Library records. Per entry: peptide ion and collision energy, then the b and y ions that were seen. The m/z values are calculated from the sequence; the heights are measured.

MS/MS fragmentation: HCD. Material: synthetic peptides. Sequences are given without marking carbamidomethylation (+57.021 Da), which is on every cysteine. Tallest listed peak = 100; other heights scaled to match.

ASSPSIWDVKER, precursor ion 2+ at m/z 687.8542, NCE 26
159.0764,3 b2;175.1190,4 y1;304.1616,3 y2;430.1932,2 b5;432.2565,5 y3;473.2613,2 y7^2
516.7773,5 y8^2;531.3250,9 y4;543.2773,2 b6;565.3036,100 y9^2;608.8196,48 y10^2;646.3519,14 y5
652.3357,9 y11^2;832.4312,41 y6;945.5153,9 y7;1032.5472,11 y8;1129.6000,20 y9;1200.5895,2 b11
1216.6321,2 y10

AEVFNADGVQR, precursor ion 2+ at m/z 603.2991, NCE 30
175.1190,7 y1;201.0870,100 b2;300.1554,42 b3;303.1775,9 y2;402.2459,2 y3;447.2238,3 b4
453.7250,5 y8^2;459.2674,36 y4;503.2592,2 y9^2;561.2667,2 b5;574.2944,38 y5;632.3038,2 b6
645.3315,42 y6;759.3744,77 y7;906.4428,90 y8;1005.5112,24 y9

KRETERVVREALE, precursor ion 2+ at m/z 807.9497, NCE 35
148.0604,4 y1;261.1445,5 y2;285.2033,15 b2;414.2459,10 b3;577.8412,21 b9^2;601.3304,7 y10^2
617.3253,7 y5;642.3625,11 b10^2;644.3362,17 b5;665.8517,6 y11^2;677.8811,12 b11^2;716.3937,6 y6
734.4232,31 b12^2;800.4373,100 b6;815.4622,10 y7;971.5632,10 y8;1201.6536,6 y10;1330.6962,3 y11

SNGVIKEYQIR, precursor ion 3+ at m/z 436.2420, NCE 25
175.1190,5 y1;202.0822,18 b2;259.1037,6 b3;288.2030,7 y2;290.1661,1 y4^2;358.1721,1 b4
416.2616,11 y3;418.7349,29 y6^2;475.2769,63 y7^2;524.8111,8 y8^2;553.3218,100 y9^2;579.3250,13 y4
610.3433,15 y10^2;708.3675,32 y5;836.4625,13 y6;949.5466,3 y7

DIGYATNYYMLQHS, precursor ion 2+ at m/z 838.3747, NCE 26
106.0499,2 y1;229.1183,47 b2;243.1088,31 y2;286.1397,100 b3;371.1674,25 y3;449.2031,24 b4
484.2514,45 y4;520.2402,22 b5;578.7582,7 y9^2;614.2768,5 y10^2;615.2919,43 y5;621.2878,8 b6
695.8085,5 y11^2;778.3552,64 y6;898.3941,13 b8;941.4186,40 y7;1055.4615,48 y8;1156.5092,86 y9
1227.5463,89 y10;1447.6311,35 y12

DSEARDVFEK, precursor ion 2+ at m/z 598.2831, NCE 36
147.1128,85 y1;203.0663,12 b2;276.1554,30 y2;332.1089,6 b3;337.6407,6 b6^2;403.1460,6 b4
423.2238,24 y3;432.7323,15 y7^2;497.2536,9 y8^2;522.2922,15 y4;540.7697,31 y9^2;559.2471,22 b5
674.2740,100 b6;773.3424,100 b7;864.4574,21 y7;920.4108,95 b8;993.5000,61 y8;1049.4534,81 b9

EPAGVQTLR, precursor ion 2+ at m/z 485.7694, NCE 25
175.1190,9 y1;227.1026,1 b2;259.1583,2 y4^2;288.2030,7 y2;308.6925,4 y5^2;337.2032,2 y6^2
372.7218,17 y7^2;389.2507,30 y3;421.2481,10 y8^2;454.2296,2 b5;517.3093,100 y4;616.3777,13 y5
673.3992,22 y6;744.4363,24 y7

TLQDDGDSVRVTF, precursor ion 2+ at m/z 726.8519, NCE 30
166.0863,22 y1;215.1390,62 b2;267.1339,29 y2;343.1976,18 b3;366.2024,3 y3;458.2245,8 b4
522.3035,37 y4;544.2543,4 b10^2;573.2515,5 b5;593.7886,4 b11^2;619.7860,24 y11^2;621.3719,15 y5
630.2729,2 b6;676.3281,4 y12^2;708.4039,47 y6;745.2999,4 b7;823.4308,14 y7;880.4523,56 y8
995.4792,48 y9;1087.5015,6 b10;1110.5062,100 y10;1186.5698,7 b11;1238.5648,66 y11;1287.6176,1 b12
1351.6488,2 y12

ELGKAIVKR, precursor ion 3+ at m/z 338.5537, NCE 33
175.1190,68 y1;201.6448,4 y3^2;258.1868,2 y4^2;293.7054,8 y5^2;303.2139,61 y2;357.7529,6 y6^2
386.2636,21 y7^2;402.2823,88 y3;442.8056,3 y8^2;515.3664,44 y4;586.4035,100 y5;714.4985,2 y6
771.5200,5 y7